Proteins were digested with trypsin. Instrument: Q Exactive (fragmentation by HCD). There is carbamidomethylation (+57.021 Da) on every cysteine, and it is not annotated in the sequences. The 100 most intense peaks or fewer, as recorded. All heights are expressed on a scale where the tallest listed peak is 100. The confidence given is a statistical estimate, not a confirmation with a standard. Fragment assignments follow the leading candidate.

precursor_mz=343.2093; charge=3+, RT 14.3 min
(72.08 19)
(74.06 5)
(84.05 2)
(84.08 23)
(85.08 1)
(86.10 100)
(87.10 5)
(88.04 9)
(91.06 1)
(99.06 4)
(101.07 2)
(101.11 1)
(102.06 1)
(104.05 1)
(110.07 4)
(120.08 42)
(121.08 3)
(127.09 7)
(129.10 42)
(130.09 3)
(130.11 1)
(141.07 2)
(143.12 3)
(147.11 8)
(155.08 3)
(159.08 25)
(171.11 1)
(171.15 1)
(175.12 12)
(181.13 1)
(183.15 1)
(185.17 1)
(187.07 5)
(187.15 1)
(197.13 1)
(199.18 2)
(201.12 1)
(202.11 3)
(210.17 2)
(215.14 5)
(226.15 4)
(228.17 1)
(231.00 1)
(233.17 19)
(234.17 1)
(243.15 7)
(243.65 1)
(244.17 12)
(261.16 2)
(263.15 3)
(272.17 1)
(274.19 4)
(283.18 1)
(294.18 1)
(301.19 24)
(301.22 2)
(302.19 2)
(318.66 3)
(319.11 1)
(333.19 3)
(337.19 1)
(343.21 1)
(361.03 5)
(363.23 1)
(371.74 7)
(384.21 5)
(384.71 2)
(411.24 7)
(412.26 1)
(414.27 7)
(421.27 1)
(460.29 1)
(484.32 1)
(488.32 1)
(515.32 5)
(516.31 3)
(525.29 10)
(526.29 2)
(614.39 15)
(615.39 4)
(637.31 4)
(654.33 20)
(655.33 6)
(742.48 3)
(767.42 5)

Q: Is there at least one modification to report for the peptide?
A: None to report.

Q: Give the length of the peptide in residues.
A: 10 residues long.

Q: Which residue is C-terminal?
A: Lysine, written K.

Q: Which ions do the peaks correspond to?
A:
y1	147.11
y1++	74.06
y2	244.17
y3	301.19
y4	414.27
y5	515.32
y6	614.39
y7	742.48
y7++	371.74
y8++	421.27
b2	187.07
y1-H2O	129.10
y1-NH3	130.09
y2-H2O	226.15
y3-H2O	283.18
y7-NH3++	363.23
a1	88.04
a2	159.08
precursor+++	343.21
int GP-CO	127.09
int AV-CO	143.12
int GP	155.08
int AV	171.11
int TL-CO	187.15
int TL-H2O	197.13
int VT	201.12
int TL	215.14
int VK	228.17
V immonium	72.08
K-NH3 immonium	84.08
L/I immonium	86.10
K immonium	101.11
K-NH3 immonium iso1	85.08
L/I immonium iso1	87.10
y1-H2O iso1	130.11
y3 iso1	302.19

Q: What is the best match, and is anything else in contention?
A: DAVKVTLGPK
Confidence: near certain, 99%

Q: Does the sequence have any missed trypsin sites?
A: Total missed: 1 (after K4).

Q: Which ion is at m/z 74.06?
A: At m/z 74.06 the ion is y1++, which denotes the last residue (K), charge 2+.

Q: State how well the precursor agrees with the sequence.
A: m/z calculated: 343.2097. Resulting error: -1.2 ppm.